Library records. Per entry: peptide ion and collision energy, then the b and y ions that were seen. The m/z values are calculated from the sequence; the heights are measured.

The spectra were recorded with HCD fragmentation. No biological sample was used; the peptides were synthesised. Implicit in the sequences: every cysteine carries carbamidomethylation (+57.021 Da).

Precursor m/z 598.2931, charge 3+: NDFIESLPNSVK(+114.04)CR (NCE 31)
- 175.119=6 y1
- 230.077=35 b2
- 335.150=8 y2
- 338.682=1 y4++
- 377.146=41 b3
- 382.198=2 y5++
- 439.219=2 y6++
- 487.745=100 y7++
- 490.230=4 b4
- 544.287=10 y8++
- 577.287=25 y3
- 587.803=3 y9++
- 619.272=2 b5
- 652.325=7 y10++
- 676.356=10 y4
- 706.304=2 b6
- 708.867=5 y11++
- 763.388=20 y5
- 839.914=2 y13++
- 877.431=17 y6
- 974.484=91 y7
- 1087.568=3 y8
- 1174.600=8 y9
- 1303.642=3 y10

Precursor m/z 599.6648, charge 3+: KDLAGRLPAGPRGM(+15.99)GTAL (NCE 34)
- 132.102=100 y1
- 203.139=52 y2
- 244.129=26 b2
- 321.190=6 b6++
- 357.213=9 b3
- 377.732=3 b7++
- 428.250=3 b4
- 461.777=2 b9++
- 485.272=3 b5
- 490.288=3 b10++
- 538.814=5 b11++
- 616.865=5 b12++
- 641.373=5 b6
- 645.375=3 b13++
- 685.372=15 y14++
- 718.893=2 b14++
- 720.891=27 y15++
- 747.404=9 b15++
- 777.433=38 y16++
- 797.928=14 b16++
- 818.419=2 y8
- 833.446=20 b17++
- 834.946=55 y17++
- 875.440=2 y9
- 1043.530=5 y11

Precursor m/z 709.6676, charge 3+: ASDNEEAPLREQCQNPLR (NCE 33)
- 159.076=10 b2
- 175.119=12 y1
- 274.103=4 b3
- 385.256=10 y3
- 388.146=3 b4
- 499.299=5 y4
- 517.189=5 b5
- 600.799=7 y9++
- 627.357=3 y5
- 646.231=1 b6
- 657.341=3 y10++
- 705.867=100 y11++
- 741.386=94 y12++
- 787.388=6 y6
- 805.907=78 y13++
- 870.428=30 y14++
- 915.447=4 y7
- 927.450=29 y15++
- 976.942=9 b17++
- 984.963=24 y16++
- 1028.479=8 y17++
- 1044.489=6 y8

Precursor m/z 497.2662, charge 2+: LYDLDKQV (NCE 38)
- 118.086=79 y1
- 245.137=26 y4++
- 246.145=53 y2
- 277.155=63 b2
- 374.240=95 y3
- 392.182=100 b3
- 489.267=84 y4
- 602.351=32 y5
- 717.378=53 y6